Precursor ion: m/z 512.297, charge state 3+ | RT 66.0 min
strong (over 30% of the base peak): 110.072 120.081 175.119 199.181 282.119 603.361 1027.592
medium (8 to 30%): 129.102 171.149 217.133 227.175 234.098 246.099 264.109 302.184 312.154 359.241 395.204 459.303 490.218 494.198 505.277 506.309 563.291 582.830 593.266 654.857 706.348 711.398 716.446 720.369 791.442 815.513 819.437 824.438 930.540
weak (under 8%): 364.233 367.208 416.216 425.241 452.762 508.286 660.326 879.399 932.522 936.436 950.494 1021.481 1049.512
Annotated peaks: 110.072 (H immonium), 120.081 (F immonium), 175.119 (y1), 199.181 (a2), 227.175 (b2), 264.109 (internal GSH-H2O), 282.119 (internal GSH), 302.184 (y5++), 312.154 (internal PDV), 359.241 (y3), 395.204 (internal IGSH), 425.241 (internal PDVL), 506.309 (y4), 508.286 (b5), 582.830 (y10++), 603.361 (y5), 654.857 (y12++), 711.398 (y13++), 716.446 (y6), 720.369 (b7), 791.442 (a8), 815.513 (y7), 819.437 (b8), 930.540 (y8), 932.522 (b9), 1027.592 (y9)
Likeliest peptide: LIGSHPDVLPFALR
Certainty: 0.99
Chemical formula: C72H115N19O18
Calculated monoisotopic mass: 1533.8667 Da
Share of listed intensity explained: 78%
Bonds covered: 11 of 13
Protein: Midasin (Mdn1, A2ANY6)
Residues: 101-114
Neutral mass: 1533.869 Da

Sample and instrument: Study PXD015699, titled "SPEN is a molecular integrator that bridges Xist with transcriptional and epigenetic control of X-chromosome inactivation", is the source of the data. The sample analysed here came from Mus musculus. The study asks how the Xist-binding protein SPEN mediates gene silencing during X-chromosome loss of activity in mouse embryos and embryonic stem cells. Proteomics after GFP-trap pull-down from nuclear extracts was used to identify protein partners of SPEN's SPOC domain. The protease here was trypsin. Spectra were acquired by HCD fragmentation; the instrument was Q Exactive HF-X.